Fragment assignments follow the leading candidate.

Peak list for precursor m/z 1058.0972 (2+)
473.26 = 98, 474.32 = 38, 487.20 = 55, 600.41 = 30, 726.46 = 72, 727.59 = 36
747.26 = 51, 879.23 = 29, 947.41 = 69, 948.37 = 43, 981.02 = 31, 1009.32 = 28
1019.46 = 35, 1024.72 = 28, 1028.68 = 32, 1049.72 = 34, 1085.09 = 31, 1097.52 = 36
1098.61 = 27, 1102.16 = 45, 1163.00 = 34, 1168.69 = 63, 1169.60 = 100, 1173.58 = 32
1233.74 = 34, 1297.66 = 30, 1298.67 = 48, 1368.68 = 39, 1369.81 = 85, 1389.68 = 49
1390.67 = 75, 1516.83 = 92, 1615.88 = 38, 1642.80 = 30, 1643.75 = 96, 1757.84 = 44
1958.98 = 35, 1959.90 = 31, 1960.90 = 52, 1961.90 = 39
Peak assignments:
473.26  y2
474.32  y2 13C
487.20  b2
600.41  b3
726.46  y5
727.59  y5 13C
747.26  b4
879.23  y15++
947.41  b6
948.37  b6 13C
1097.52  y9
1098.61  y9 13C
1168.69  y10
1297.66  y11
1368.68  y12
1389.68  b11
1642.80  b14
Proposed sequence: [TMT6plex]-EQLFAEASGARPGVPK[TMT6plex]
Probability correct: 0.99
Mods: a TMT 6/10/11-plex tag on the N-terminus and a TMT 6/10/11-plex tag on K16
Chemical formula: C89[13C]8H157N23[15N]2O27
Monoisotopic mass: 2114.1890 Da
Precursor mass error: -4.3 ppm
Matched intensity: 42%
Bond coverage: 9 of 15
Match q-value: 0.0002
Precursor neutral mass: 2114.180 Da
Stretches of unproven order: S8-R11, P12-V14, P15-K16

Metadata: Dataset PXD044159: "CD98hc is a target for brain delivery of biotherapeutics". The sample originates from Homo sapiens. Cleaved with trypsin. Measured on Orbitrap Fusion (CID). The fragment scans are low resolution (about ±0.5 m/z).